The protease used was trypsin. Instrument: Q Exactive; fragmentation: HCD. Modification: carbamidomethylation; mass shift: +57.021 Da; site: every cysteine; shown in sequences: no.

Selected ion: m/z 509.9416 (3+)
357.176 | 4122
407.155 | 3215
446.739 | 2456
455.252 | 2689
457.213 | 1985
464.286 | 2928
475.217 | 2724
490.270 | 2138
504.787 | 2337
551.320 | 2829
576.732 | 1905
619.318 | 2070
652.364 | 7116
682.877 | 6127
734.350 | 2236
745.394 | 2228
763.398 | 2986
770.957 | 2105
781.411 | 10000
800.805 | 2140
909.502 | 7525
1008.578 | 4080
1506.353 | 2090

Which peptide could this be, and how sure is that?
YNEIVKETSGFIK
Confidence: very strong, 99%

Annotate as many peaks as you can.
464.286 y4
551.320 y5
652.364 y6
781.411 y7
909.502 y8
455.252 y8++
1008.578 y9
504.787 y9++
682.877 y12++
407.155 b3
619.318 b5
763.398 y7-H2O
446.739 y8-NH3++
357.176 internal-NEI

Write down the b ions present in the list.
b3 and b5.

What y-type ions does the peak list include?
y4, y5, y6, y7, y8, y9 and y12.